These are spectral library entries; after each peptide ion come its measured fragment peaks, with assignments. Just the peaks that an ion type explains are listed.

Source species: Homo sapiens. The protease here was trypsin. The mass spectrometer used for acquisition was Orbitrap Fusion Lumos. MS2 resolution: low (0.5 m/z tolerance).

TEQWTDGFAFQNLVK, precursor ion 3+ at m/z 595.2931
147.13 <35> y1 / 159.13 <9> immonium W / 203.15 <24> a2 / 231.20 <26> b2 / 246.20 <20> y2 / 359.19 <35> b3 / 374.91 <25> y6^2 / 456.39 <13> y4-NH3 /
473.37 <39> y4 / 545.34 <11> b4 / 583.49 <12> b10-H2O^2 or y5-H2O / 584.36 <28> y5-NH3 / 601.41 <57> y5 / 602.43 <26> y5+i / 748.53 <100> y6 / 749.52 <38> y6+i /
800.35 <15> b7-H2O / 818.41 <20> b7 / 819.54 <92> y7 or b14^2 / 947.50 <13> b8-H2O / 948.40 <9> b8-H2O+i / 965.54 <20> b8 / 966.42 <8> b8+i
Confidence: 99%

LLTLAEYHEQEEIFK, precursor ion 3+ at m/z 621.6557
199.16 <100> a2 / 227.24 <34> b2 / 294.23 <32> y2 / 310.30 <10> b3-H2O / 328.27 <12> b3 / 407.39 <8> y3 / 530.48 <14> y8^2 / 536.49 <6> y4 /
611.85 <9> y9^2 / 615.81 <7> precursor-H2O^3 / 676.66 <11> y10^2 / 712.11 <48> y11^2 / 768.71 <22> y12^2 / 793.59 <6> y6 / 819.20 <63> y13^2 / 875.75 <14> y14^2 /
922.52 <21> y7 / 1059.54 <23> y8 / 1060.54 <10> y8+i / 1222.68 <15> y9 / 1223.69 <8> y9+i / 1422.71 <9> y11 / 1423.64 <7> y11+i
Confidence: 99%

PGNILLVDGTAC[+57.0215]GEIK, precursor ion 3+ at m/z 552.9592
147.17 <19> y1 / 260.19 <21> y2 / 269.15 <32> b3 / 354.29 <43> a4 or b7^2 / 382.28 <82> b4 / 383.23 <13> b4+i / 418.22 <12> y8^2 / 446.28 <22> y4 /
478.30 <36> b5-NH3 / 479.31 <15> b5-NH3+i / 495.34 <100> b5 / 496.33 <29> b5+i / 591.37 <50> b6-NH3 / 592.40 <17> b6-NH3+i / 606.39 <47> y5 or b12^2 / 608.41 <85> b6 /
609.37 <24> b6+i / 677.40 <57> y6 / 678.41 <27> y6+i / 690.47 <8> b7-NH3 or b14-H2O^2 / 699.59 <10> b14^2 / 707.44 <9> b7 / 778.37 <15> y7 / 779.52 <8> y7+i /
835.41 <46> y8 / 836.48 <22> y8+i / 950.45 <79> y9 / 951.42 <36> y9+i / 1031.53 <19> y10-H2O / 1049.54 <13> y10
Confidence: 99%